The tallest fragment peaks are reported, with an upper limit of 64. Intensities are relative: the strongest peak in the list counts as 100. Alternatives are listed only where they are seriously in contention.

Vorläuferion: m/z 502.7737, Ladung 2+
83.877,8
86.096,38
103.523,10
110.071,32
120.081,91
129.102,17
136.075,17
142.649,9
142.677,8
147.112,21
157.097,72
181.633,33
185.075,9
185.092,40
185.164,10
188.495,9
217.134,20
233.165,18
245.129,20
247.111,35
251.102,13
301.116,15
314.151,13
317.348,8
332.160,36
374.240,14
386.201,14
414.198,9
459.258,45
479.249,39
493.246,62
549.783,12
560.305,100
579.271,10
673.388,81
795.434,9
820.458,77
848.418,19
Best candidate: SPFIGENIK (prob. 0.99)
Molecular formula: C46H73N11O14 | Mass error: -1.0 ppm | Share of listed intensity explained: 65% | Measured neutral mass: 1003.533 Da | Termini: one end was not made by the enzyme
Fragment ions: 147.11 y(1); 374.24 y(3); 560.31 y(5); 673.39 y(6); 820.46 y(7); 459.26 y(8)++; 185.09 b(2); 332.16 b(3); 129.10 y(1)-H2O; 314.15 b(3)-H2O; 157.10 a(2); 217.13 int(PF-CO); 245.13 int(PF); 301.12 int(GEN); 414.20 int(IGEN); 86.10 immonium L/I; 120.08 immonium F

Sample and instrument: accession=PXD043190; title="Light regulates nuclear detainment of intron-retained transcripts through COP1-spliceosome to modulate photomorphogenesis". Species of origin: Arabidopsis thaliana. Proteins were cut into peptides with trypsin. Mass spectrometer Orbitrap Fusion, fragmentation HCD.